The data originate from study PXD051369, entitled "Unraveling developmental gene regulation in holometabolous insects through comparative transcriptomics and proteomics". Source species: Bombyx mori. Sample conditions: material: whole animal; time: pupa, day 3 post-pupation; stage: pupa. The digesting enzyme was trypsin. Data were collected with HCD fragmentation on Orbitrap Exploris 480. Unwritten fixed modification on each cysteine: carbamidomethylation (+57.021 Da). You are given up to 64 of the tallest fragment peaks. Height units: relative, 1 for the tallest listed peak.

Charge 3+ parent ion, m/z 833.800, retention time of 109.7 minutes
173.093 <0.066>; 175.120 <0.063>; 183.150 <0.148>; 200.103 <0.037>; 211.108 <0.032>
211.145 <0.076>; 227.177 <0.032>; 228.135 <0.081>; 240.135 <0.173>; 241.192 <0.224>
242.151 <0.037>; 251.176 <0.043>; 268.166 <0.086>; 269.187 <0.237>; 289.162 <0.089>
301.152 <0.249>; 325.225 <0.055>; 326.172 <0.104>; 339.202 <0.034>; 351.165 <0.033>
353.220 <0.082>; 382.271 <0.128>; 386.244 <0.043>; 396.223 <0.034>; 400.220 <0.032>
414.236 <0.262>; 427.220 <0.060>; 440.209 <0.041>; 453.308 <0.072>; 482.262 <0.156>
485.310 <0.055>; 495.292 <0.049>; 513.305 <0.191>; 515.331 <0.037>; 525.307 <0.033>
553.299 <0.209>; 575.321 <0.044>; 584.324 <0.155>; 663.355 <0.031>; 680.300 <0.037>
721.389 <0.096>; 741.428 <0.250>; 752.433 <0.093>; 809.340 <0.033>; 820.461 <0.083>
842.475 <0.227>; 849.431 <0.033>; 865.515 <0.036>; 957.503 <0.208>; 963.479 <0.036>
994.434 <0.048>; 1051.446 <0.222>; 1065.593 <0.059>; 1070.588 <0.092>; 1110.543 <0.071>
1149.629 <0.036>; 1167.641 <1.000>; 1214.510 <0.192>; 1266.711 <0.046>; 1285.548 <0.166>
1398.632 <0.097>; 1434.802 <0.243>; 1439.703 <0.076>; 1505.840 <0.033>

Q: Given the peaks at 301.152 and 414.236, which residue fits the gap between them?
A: A gap of 113.084 fits leucine or isoleucine (L/I), residue mass 113.084.

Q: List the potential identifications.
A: TAQLVPAAIEAPAVPLDTPEVVAAR
Estimated probability: 0.99

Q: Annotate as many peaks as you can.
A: 173.093 (b2); 175.120 (y1); 183.150 (int PL-CO); 200.103 (int AQ); 211.145 (int PL); 240.135 (int PAA); 242.151 (int QL); 268.166 (int VPA); 301.152 (b3); 326.172 (int PLD); 339.202 (int VPAA); 353.220 (int PAAI); 386.244 (a4); 396.223 (b4-H2O); 414.236 (b4); 427.220 (int PLDT); 482.262 (int PAAIE); 485.310 (a5); 495.292 (b5-H2O); 513.305 (b5); 515.331 (y5); 553.299 (int PAAIEA); 575.321 (y11-H2O(2+)); 584.324 (y11(2+)); 741.428 (y7); 752.433 (b8); 842.475 (y8); 865.515 (b9); 957.503 (y9); 1065.593 (b11); 1070.588 (y10); 1149.629 (y11-H2O); 1167.641 (y11); 1266.711 (y12); 1434.802 (y14); 1505.840 (y15)

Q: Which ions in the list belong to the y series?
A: y1, y5, y7, y8, y9, y10, y11, y12, y14 and y15.